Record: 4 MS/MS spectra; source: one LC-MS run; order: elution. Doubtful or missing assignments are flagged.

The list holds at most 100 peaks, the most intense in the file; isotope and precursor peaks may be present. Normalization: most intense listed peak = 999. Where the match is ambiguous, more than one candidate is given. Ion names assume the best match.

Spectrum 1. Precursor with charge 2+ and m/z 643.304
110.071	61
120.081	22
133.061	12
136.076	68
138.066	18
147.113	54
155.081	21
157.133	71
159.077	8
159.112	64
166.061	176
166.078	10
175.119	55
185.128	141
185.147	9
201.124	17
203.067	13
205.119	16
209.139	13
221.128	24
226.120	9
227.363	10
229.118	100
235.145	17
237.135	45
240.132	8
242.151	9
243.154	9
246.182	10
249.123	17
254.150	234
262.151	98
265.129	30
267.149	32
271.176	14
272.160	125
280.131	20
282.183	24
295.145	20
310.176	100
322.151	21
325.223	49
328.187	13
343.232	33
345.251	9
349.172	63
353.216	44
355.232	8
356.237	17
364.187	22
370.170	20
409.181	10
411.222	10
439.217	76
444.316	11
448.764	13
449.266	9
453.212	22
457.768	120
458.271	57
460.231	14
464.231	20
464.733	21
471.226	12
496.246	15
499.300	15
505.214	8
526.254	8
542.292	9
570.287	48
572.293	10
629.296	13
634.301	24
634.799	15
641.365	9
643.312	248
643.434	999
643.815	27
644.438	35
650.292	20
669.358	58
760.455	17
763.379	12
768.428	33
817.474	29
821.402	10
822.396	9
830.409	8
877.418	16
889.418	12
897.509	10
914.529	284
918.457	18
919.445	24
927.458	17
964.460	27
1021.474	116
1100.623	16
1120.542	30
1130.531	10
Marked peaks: 110.071 Imm-H | 138.066 a1 | 166.061 b1 | 175.119 y1 | 237.135 a2 | 262.151 y2 | 265.129 b2 | 322.151 b3 | 409.181 b4 | 439.217 y7++ | 505.214 b5-H2O | 634.301 parent-H2O++ | 634.799 parent-H2O++ M+1 | 650.292 y5 | 763.379 y6 | 877.418 y7 | 964.460 y8 | 1021.474 y9 | 1120.542 y10
Peptide: (fo)-HVGSNLC(cam)LDSR
Reliability: good, 85%
Could also be: -
Precursor neutral mass: 1284.593 Da

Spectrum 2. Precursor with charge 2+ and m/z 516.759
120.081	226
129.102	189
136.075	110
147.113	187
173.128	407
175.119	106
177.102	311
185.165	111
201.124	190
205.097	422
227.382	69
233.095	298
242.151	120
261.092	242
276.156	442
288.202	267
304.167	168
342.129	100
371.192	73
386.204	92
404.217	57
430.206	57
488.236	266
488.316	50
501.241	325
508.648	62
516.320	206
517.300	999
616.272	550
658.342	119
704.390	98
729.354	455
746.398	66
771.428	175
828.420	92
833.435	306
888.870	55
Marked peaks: 120.081 Imm-F | 175.119 y1 | 177.102 a2 | 205.097 b2 | 304.167 b3 | 430.206 y4 | 501.241 y5 | 616.272 y6 | 729.354 y7 | 828.420 y8
Peptide: GFVLDATD(-h2o)GR
Reliability: tentative, 50%
Could also be: GFVLDAT(-h2o)DGR - tentative, 40%
Precursor neutral mass: 1031.503 Da

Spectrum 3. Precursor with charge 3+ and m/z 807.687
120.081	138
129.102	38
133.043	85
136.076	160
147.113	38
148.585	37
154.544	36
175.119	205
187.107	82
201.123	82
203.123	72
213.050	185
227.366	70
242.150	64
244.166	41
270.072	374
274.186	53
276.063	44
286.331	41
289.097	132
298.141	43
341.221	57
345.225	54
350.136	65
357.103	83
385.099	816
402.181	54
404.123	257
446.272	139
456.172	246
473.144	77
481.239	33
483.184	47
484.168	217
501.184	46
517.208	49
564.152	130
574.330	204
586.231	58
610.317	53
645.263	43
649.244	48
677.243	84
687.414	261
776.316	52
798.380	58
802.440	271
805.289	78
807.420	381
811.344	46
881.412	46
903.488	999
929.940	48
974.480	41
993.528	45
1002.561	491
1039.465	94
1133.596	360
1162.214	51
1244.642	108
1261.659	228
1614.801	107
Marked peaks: 133.043 Imm-C(cam) | 175.119 y1 | 201.123 int VT | 213.050 b2 | 242.150 int IQ | 270.072 b3 | 274.186 y2 | 276.063 int DC(cam) | 289.097 int C(cam)Q | 345.225 y3 | 357.103 a4 | 385.099 b4 | 402.181 int C(cam)IQ | 404.123 int C(cam)QD | 446.272 y4 | 456.172 a5 | 484.168 b5 | 517.208 int QDC(cam)I | 564.152 int C(cam)QDC(cam) | 574.330 y5 | 687.414 y6 | 802.440 y7 | 903.488 y8 | 1002.561 y9 | 1133.596 y10 | 1261.659 y11
Peptide: DN(-nh3)GDVC(cam)QDC(cam)IQMVTDIQTAVR
Reliability: fair, 70%
Could also be: -
Precursor neutral mass: 2420.039 Da

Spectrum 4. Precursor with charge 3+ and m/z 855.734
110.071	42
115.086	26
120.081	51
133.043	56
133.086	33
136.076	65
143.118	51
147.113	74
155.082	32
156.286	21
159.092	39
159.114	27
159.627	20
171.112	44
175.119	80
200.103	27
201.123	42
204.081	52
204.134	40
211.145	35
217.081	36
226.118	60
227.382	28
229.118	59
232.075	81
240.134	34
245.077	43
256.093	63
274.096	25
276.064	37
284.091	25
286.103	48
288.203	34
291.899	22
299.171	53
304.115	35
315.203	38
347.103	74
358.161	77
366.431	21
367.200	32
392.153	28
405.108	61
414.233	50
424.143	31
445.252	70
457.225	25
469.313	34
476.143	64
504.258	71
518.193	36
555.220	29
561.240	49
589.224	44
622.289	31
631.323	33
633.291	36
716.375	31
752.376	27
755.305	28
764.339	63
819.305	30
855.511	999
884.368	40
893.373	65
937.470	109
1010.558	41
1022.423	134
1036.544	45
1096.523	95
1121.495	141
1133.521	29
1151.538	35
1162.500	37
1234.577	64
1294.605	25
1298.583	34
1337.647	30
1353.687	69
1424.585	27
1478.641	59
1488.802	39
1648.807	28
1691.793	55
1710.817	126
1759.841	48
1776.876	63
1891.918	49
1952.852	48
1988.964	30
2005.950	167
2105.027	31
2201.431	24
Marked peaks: 120.081 Imm-F | 133.043 Imm-C(cam) | 175.119 y1 | 217.081 a2 | 245.077 b2 | 284.091 b3-H2O | 445.252 y4 | 631.323 y6 | 716.375 y13++ | 937.470 y17-H2O++ | 1096.523 y20++ | 1151.538 y22-H2O++ | 1488.802 y14 | 1648.807 y15 | 1759.841 y16-NH3 | 1776.876 y16 | 1891.918 y17 | 1988.964 y18-NH3 | 2005.950 y18 | 2105.027 y19
Peptide: EDGASVNDQC(cam)GFGVLRLDADAAQR with an M+1 precursor
Reliability: firm, 99%
Could also be: -
Precursor neutral mass: 2564.180 Da (M+1 peak)

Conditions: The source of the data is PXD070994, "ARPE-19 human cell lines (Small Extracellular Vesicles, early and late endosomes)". Sample: Homo sapiens. The study asks how LAMP2A, whose levels decline with aging, affects endosomal maturation, the protein content of endosomes and the exosome pathway in retinal pigment epithelial cells. Wild-type and knockout ARPE-19 cells were compared by label-free proteomics of small extracellular vesicles, early endosomes and late endosomes. Recorded for this sample: strain: ARPE-19; material: late endosomes; genotype: wild type. Protein digestion was performed with trypsin. Source instrument: Q Exactive HF.